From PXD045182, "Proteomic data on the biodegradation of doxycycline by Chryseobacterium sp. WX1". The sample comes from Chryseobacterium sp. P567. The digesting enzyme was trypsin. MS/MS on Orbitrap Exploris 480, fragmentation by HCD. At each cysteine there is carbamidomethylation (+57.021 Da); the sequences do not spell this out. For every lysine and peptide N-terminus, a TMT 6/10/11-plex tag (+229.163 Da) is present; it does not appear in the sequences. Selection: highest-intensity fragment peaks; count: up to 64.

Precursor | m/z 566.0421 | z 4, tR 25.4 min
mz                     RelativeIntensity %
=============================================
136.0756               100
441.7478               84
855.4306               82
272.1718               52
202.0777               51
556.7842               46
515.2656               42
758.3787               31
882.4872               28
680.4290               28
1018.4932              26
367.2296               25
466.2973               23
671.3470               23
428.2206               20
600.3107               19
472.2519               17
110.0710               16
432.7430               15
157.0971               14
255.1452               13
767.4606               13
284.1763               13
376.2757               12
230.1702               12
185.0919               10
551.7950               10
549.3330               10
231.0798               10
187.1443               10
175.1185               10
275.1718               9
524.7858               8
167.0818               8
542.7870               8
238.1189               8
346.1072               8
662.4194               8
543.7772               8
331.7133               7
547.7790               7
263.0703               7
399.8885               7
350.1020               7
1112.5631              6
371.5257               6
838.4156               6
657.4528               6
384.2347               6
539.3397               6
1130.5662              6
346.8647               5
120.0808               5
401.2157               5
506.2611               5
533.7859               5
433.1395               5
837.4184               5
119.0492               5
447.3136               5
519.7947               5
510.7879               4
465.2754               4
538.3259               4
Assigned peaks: y1+ (175.1185), y2+ (272.1718), y3+ (401.2157), y4+ (472.2519), y5+ (600.3107), y6+ (671.3470), y7+ (758.3787), y8+ (855.4306), y8++ (428.2206), y9+ (1018.4932), b1+ (367.2296), b2+ (466.2973), b3++ (284.1763), b4+ (680.4290), b5+ (767.4606), b5++ (384.2347), b6+ (882.4872), b6++ (441.7478), b7++ (515.2656), b8+ (1130.5662), y2-NH3+ (255.1452), y8-H2O+ (837.4184), b3-H2O+ (549.3330), b3-H2O++ (275.1718), b4-H2O+ (662.4194), b4-H2O++ (331.7133), b6-H2O++ (432.7430), b7-H2O++ (506.2611), b8-H2O+ (1112.5631), b8-H2O++ (556.7842), PS-CO internal (157.0971), PS-H2O internal (167.0818), PS internal (185.0919), DM(+15.99) internal (263.0703), SDM(+15.99) internal (350.1020), imm. H (110.0710), imm. Y (136.0756), cleaved tag (230.1702)
Leading candidate: HVTISDM(+15.99)TIYPSAQAEPR
Conf.: 0.99
Modifications: oxidation on M7 | Formula: C95[13C]4H158N25[15N]O32S | Calculated monoisotopic mass: 2260.1361 Da | Precursor error: +1.4 ppm | Backbone bonds with an ion: 17 of 17 | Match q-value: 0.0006 | Measured neutral mass: 2260.139 Da | Order not shown by the fragments: none